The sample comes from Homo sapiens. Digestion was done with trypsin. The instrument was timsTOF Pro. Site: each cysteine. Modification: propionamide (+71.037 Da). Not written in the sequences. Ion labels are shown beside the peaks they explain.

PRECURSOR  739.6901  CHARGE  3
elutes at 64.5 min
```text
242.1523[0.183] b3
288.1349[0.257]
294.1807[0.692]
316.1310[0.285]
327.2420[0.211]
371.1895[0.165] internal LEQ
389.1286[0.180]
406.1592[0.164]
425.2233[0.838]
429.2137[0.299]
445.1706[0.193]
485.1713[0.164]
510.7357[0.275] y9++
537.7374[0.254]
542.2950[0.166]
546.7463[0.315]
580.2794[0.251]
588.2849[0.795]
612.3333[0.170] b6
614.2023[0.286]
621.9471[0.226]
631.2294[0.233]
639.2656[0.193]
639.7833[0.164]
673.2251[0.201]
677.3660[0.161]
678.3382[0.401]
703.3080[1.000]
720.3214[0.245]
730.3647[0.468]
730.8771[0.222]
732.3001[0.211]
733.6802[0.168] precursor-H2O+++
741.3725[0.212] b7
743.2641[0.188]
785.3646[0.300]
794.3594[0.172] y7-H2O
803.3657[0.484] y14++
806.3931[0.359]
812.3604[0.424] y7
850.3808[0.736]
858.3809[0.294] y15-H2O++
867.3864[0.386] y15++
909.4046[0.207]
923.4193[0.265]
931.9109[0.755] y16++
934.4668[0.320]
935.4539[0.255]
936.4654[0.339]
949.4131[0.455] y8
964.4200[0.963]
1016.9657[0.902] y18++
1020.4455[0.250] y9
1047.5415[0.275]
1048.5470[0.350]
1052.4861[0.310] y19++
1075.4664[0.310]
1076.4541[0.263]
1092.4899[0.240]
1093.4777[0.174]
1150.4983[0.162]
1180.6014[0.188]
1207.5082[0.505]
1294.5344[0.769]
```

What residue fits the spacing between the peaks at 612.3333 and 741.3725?
It works out to 129.0392, which fits glutamate (E) (residue mass 129.0426).

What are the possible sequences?
* IAGLEQEDLVEAHGTFYTSH: 99%